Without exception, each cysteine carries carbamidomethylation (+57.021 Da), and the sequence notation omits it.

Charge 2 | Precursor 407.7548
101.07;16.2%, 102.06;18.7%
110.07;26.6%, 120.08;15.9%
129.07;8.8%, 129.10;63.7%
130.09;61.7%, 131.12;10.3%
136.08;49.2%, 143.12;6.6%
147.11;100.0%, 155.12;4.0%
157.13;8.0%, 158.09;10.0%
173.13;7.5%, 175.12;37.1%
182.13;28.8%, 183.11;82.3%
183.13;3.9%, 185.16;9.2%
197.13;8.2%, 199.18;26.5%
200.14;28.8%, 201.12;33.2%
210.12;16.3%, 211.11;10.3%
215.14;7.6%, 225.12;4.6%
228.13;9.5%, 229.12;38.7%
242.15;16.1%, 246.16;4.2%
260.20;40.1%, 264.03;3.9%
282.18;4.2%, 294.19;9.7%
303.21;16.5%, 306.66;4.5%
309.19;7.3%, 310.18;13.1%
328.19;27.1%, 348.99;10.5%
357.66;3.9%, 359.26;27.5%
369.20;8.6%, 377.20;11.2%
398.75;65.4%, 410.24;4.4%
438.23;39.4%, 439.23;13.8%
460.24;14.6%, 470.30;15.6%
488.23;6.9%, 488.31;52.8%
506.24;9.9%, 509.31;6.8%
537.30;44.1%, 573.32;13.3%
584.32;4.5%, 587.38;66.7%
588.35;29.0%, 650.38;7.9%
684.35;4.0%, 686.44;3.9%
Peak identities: 147.11 [y_1 +K] | 260.20 [y_2 +I] | 359.26 [y_3 +V] | 488.31 [y_4 +E] | 587.38 [y_5 +V] | 294.19 [y_5++] | 686.44 [y_6 +V] | 228.13 [b_2 +QV] | 129.10 [y_1-H2O] | 130.09 [y_1-NH3] | 470.30 [y_4-H2O] | 210.12 [b_2-H2O] | 211.11 [b_2-NH3] | 309.19 [b_3-H2O] | 310.18 [b_3-NH3] | 438.23 [b_4-H2O] | 537.30 [b_5-H2O] | 650.38 [b_6-H2O] | 101.07 [a_1] | 200.14 [a_2] | 398.75 [parent-H2O++] | 201.12 [int(VE-CO)] | 229.12 [int(VE)] | 328.19 [int(VVE)] | 102.06 [imm E]
Leading candidate: QVVEVIK [very high, 98%]
PTMs: none
Explained intensity: 60%
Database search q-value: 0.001
Residues whose order the peaks leave open: none

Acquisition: Digestion: trypsin. Tandem mass spectra were obtained on Q Exactive HF by means of HCD fragmentation.